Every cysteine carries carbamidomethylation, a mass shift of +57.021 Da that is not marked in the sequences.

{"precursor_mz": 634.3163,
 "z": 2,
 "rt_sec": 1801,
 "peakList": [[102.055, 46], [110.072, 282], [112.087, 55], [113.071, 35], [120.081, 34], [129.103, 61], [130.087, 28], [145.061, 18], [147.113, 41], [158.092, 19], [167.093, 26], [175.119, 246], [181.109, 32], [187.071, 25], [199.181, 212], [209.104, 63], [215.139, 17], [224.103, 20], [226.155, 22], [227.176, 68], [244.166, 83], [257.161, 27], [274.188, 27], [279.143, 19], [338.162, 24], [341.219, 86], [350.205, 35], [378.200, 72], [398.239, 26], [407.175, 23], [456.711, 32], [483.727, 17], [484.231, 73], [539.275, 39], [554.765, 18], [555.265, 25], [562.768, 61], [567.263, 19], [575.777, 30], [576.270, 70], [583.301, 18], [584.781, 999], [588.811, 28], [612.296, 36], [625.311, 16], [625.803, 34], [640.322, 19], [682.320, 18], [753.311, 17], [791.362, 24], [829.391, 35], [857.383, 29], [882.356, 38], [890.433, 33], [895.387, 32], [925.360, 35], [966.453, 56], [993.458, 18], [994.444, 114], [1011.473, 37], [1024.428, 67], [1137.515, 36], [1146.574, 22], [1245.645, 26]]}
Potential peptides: {"LLEACTFHRV with a sodium ion in place of a proton (+21.982 Da) (unlocalised)": 0.90}
Measured neutral mass: 1266.618 Da
Fragment annotation:
110.072 → imm H
112.087 → imm R-NH3
120.081 → imm F
199.181 → a2
227.176 → b2
257.161 → y2-NH3
274.188 → y2
350.205 → a3
378.200 → b3
567.263 → b9-NH3++
575.777 → b9++
625.311 → precursor-H2O++
625.803 → precursor-NH3++
829.391 → a7
857.383 → b7
890.433 → y7
966.453 → a8
994.444 → b8
1024.428 → y8-NH3
1137.515 → y9-NH3

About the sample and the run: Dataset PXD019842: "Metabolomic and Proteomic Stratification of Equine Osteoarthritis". The specimen is from Equus caballus. Synovial fluid from horses with varying osteoarthritis severity was analysed by label-free proteomics, both native and after ProteoMiner depletion. The study aims to find protein markers that stratify osteoarthritis severity. Peptides were produced with trypsin as the protease. Instrument of acquisition: Q Exactive.